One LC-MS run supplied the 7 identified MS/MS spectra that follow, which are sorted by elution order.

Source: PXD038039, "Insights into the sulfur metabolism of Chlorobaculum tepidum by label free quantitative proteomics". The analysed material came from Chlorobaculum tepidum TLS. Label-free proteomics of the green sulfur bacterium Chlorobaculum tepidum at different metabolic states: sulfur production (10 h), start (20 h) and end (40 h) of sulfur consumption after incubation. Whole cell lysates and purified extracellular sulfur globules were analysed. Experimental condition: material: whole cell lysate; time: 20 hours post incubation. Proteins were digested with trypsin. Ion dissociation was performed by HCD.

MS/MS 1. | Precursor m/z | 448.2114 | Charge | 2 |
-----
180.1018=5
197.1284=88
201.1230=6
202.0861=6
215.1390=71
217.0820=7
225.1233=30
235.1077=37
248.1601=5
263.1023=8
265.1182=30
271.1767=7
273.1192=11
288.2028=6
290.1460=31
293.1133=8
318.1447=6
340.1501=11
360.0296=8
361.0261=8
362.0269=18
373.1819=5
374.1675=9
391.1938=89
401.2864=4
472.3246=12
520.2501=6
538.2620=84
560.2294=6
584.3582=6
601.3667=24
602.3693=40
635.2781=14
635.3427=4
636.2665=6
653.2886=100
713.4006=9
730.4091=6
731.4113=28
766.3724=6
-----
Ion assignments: 290.15: y2 +DR, 391.19: y3 +T, 538.26: y4 +F, 653.29: y5 +D, 766.37: y6 +L, 273.12: y2-17, 373.18: y3-18, 374.17: y3-17, 520.25: y4-18, 635.28: y5-18, 636.27: y5-17, 318.14: y5-18^2+, 225.12: b2-18, 340.15: b3-18, 215.14: a2, 217.08: TD internal, 235.11: DF-28 internal, 263.10: DF internal
Peptide call: ELDFTDR
Probability: 0.99
Probably co-isolated: YEEAILR, 2+, precursor 447.24. Ions: 288.20: y2, 293.11: b2, 401.29: y3, 472.32: y4, 601.37: y5, 730.41: y6

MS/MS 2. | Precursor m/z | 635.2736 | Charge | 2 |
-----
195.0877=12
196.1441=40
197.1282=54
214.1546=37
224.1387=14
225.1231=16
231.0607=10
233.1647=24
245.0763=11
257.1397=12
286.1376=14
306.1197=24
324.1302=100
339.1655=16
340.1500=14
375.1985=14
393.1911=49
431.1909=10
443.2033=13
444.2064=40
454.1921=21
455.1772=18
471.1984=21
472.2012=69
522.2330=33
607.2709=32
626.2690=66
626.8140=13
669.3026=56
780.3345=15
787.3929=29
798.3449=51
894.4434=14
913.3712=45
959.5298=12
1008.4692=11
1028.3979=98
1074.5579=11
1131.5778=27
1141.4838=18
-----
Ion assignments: 393.19: y3 +SMR, 522.23: y4 +E, 669.30: y5 +F, 798.34: y6 +E, 913.37: y7 +D, 1028.40: y8 +D, 1141.48: y9 +L, 472.20: b4, 780.33: y6-18, 224.14: b2-18, 225.12: b2-17, 339.17: b3-18, 340.15: b3-17, 454.19: b4-18, 455.18: b4-17, 214.15: a2, 444.21: a4, 626.27: parent-18^2+, 231.06: DD internal, 245.08: DE internal
Peptide call: QLDDEFESMR
Probability: 0.99

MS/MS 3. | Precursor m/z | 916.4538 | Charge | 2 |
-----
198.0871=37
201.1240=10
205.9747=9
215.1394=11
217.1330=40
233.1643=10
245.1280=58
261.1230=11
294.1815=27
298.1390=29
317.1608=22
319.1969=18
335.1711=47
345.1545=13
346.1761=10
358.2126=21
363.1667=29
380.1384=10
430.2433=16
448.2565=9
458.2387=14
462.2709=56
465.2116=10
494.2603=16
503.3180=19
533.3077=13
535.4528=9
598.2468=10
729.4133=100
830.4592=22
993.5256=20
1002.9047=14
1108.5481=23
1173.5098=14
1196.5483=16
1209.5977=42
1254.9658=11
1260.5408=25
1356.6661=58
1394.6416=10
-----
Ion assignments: 319.20: y3 +TAK, 503.32: y5 +AL, 729.41: y7 +PE, 830.46: y8 +T, 993.53: y9 +Y, 1108.55: y10 +D, 1209.60: y11 +T, 1356.67: y12 +F, 363.17: b4, 201.12: y2-17, 198.09: b3-18, 345.15: b4-18, 458.24: b5-18, 335.17: a4, 215.14: LT internal, 298.14: PEA internal
Peptide call: GTGFIFTDYTPEALTAK
Probability: 0.90

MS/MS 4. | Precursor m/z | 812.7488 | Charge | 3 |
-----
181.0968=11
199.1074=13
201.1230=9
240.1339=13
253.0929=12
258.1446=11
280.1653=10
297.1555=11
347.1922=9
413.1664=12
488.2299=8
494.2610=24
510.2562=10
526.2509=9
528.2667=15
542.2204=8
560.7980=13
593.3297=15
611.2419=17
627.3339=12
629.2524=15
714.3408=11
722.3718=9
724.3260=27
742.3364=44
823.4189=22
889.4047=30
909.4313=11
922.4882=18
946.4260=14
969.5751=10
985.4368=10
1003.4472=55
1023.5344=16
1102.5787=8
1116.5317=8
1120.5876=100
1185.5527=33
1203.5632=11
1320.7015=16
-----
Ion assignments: 347.19: y3 +AEK, 494.26: y4 +F, 593.33: y5 +V, 722.37: y6 +E, 823.42: y7 +T, 922.49: y8 +V, 1023.53: y9 +T, 1120.59: y10 +P, 560.80: y10^2+, 1320.70: y12 +SL, 253.09: b2 +HD, 542.22: b5 +STT, 629.25: b6 +S, 742.34: b7 +L, 889.40: b8 +F, 946.43: b9 +G, 1003.45: b10 +G, 1116.53: b11 +I, 1203.56: b12 +S, 258.14: y2-18, 1102.58: y10-18, 611.24: b6-18, 724.33: b7-18, 985.44: b10-18, 1185.55: b12-18, 714.34: a7, 181.10: PT-18 internal, 199.11: PT internal, 201.12: SL internal, 528.27: PTVTE internal, 627.33: PTVTEV internal
Peptide call: HDSTTSLFGGISLPTVTEVFAEK
Probability: 0.99

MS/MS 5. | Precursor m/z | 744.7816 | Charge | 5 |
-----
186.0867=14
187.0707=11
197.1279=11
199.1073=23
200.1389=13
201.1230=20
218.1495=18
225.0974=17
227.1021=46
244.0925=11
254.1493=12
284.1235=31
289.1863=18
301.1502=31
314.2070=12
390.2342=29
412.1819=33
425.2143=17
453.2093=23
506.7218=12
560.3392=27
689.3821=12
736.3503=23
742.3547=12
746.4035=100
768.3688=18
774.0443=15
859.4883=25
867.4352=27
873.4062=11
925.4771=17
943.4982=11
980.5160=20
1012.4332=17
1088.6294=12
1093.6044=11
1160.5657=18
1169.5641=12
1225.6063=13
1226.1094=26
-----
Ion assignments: 218.15: y2 +AK, 289.19: y3 +A, 390.23: y4 +T, 560.34: y6 +GI, 689.38: y7 +E, 746.40: y8 +G, 859.49: y9 +I, 453.21: b4, 768.37: b7 +PFA, 867.44: b8 +V, 980.52: b9 +L, 1093.60: b10 +I, 1225.61: b22^2+, 200.14: y2-18, 425.21: b8-18^2+, 201.12: a2, 186.09: GQ internal, 187.07: GE internal, 199.11: PE-28 internal, 225.10: SH internal, 227.10: PE internal, 244.09: GEG internal, 284.12: PEG internal, 314.21: SLL internal, 412.18: PEGQ internal, 1226.11: b22^2+ isotope
Peptide call: VESHPFAVLIGEFDHYGHTSLLPEGQIGEGITAAK
Probability: 0.90

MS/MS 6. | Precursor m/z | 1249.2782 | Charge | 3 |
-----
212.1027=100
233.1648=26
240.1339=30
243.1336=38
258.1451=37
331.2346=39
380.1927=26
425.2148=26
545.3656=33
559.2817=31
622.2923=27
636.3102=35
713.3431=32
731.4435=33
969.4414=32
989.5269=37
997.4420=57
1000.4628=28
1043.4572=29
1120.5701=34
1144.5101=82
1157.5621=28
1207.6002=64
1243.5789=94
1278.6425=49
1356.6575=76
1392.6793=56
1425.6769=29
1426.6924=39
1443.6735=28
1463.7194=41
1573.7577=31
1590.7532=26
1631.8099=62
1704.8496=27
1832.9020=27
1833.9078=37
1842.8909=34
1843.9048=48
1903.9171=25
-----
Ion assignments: 331.23: y3 +ALK, 545.37: y5 +TL, 731.44: y6 +W, 989.53: y8 +EE, 1120.57: y9 +M, 1207.60: y10 +S, 1278.64: y11 +A, 1392.68: y12 +N, 1463.72: y13 +A, 1631.81: y15 +PA, 1842.89: y17 +PN, 258.15: b3 +SIG, 997.44: b10, 1144.51: b11 +F, 1243.58: b12 +V, 622.29: b12^2+, 1356.66: b13 +I, 1590.75: b15 +SF, 1832.90: b17 +LE, 1903.92: b18 +A, 240.13: b3-18, 1425.68: b14-18, 713.34: b14-18^2+, 969.44: a10, 212.10: PN internal, 243.13: LE internal, 380.19: APNP internal, 425.21: PAANA internal, 1426.69: b14-18 isotope, 1833.91: b17 isotope, 1843.90: y17 isotope
Peptide call: SIGVAEMDGHFVISFLEAPNPAANASMEEWTLALK
Probability: 0.99

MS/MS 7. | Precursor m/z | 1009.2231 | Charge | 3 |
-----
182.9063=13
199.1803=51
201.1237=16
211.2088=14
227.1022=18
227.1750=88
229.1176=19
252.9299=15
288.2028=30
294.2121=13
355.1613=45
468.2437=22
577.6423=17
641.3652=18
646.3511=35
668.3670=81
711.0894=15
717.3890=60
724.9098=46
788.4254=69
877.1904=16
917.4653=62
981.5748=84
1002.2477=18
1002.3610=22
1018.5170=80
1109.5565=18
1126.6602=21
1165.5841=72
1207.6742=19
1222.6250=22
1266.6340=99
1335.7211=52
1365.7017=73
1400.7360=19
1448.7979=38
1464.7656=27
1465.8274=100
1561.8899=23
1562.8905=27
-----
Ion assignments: 288.20: y2 +LR, 646.35: y5 +TQE, 717.39: y6 +A, 788.43: y7 +A, 917.47: y8 +E, 1018.52: y9 +T, 1165.58: y10 +F, 1266.63: y11 +T, 1365.70: y12 +V, 1464.77: y13 +V, 227.18: b2 +LL, 981.57: b8, 1207.67: b10 +PE, 1335.72: b11 +Q, 668.37: b11^2+, 1448.80: b12 +I, 724.91: b12^2+, 1561.89: b13 +L, 199.18: a2, 201.12: VT internal, 227.10: PE internal, 229.12: VE internal, 355.16: PEQ internal, 468.24: PEQI internal, 1562.89: b13 isotope
Peptide call: LLVEQELRPEQILVVTFTEAATQELR
Probability: 0.99